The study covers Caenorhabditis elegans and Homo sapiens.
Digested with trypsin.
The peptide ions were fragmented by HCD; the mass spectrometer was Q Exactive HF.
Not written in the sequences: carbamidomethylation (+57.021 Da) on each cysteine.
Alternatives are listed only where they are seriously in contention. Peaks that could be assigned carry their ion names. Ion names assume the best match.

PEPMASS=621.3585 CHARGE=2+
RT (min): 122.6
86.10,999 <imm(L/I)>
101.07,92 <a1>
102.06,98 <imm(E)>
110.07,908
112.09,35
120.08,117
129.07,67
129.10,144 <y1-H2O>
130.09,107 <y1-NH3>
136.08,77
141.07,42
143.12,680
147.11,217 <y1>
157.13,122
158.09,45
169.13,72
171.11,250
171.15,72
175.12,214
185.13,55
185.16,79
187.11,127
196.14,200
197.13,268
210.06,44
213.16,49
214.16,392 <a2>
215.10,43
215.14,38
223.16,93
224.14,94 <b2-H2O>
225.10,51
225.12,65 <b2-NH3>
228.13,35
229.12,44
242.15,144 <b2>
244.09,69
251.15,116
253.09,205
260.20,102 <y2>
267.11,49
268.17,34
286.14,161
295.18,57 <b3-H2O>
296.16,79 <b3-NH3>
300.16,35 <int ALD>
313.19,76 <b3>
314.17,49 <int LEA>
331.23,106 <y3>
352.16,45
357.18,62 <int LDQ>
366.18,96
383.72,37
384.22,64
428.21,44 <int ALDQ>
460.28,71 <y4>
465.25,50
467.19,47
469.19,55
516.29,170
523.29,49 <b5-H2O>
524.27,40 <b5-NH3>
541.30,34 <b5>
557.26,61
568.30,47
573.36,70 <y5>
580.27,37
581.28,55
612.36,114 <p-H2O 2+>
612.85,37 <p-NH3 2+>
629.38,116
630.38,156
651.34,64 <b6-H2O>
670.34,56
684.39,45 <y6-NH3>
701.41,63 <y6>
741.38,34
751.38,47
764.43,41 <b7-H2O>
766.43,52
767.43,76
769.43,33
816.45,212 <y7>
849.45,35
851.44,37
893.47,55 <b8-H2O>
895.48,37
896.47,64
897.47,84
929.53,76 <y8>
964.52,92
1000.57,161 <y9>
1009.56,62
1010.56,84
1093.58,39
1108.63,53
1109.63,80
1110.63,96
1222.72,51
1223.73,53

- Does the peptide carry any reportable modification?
  No, none to report.

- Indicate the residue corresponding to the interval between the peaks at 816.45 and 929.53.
  gap=113.08; residue=leucine or isoleucine (L/I); residue mass=113.08

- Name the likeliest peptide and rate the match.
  {"QLALDQLEAIK": "near certain, 99%"}

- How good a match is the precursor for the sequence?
  That is an error of -0.2 ppm, since the calculated m/z is 621.3586.

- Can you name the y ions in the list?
  y1, y2, y3, y4, y5, y6, y7, y8 and y9.

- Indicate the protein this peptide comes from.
  VWFA domain-containing protein (CELE_H02F09.3, O76602, Caenorhabditis elegans), residues 114 to 124.